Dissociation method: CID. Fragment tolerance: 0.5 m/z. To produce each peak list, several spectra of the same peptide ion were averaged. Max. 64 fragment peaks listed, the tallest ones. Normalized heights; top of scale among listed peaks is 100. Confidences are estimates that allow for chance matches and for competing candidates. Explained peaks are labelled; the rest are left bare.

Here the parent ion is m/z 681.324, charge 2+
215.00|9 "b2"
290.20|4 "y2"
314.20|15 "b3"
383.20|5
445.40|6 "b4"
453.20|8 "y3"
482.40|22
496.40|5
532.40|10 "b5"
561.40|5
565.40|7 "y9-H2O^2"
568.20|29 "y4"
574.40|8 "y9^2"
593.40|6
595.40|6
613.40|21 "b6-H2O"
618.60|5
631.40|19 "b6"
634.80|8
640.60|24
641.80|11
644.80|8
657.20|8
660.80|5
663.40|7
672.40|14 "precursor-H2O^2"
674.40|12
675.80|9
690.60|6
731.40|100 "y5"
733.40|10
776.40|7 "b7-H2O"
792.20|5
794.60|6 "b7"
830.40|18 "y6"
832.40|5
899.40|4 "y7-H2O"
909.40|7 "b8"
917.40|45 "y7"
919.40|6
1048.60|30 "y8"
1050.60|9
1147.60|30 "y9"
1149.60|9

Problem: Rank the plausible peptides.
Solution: TLVMSVYDYDR
Assignment confidence: 0.99

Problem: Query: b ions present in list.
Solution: b2, b3, b4, b5, b6, b7 and b8.

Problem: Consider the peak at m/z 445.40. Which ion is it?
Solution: You are looking at b4 at m/z 445.40, which corresponds to the first 4 residues (TLVM), charge 1+.

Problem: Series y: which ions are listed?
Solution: y2, y3, y4, y5, y6, y7, y8 and y9.

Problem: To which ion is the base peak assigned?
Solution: Peak at m/z 731.40, assigned y5: the last 5 residues (YDYDR), charge 1+.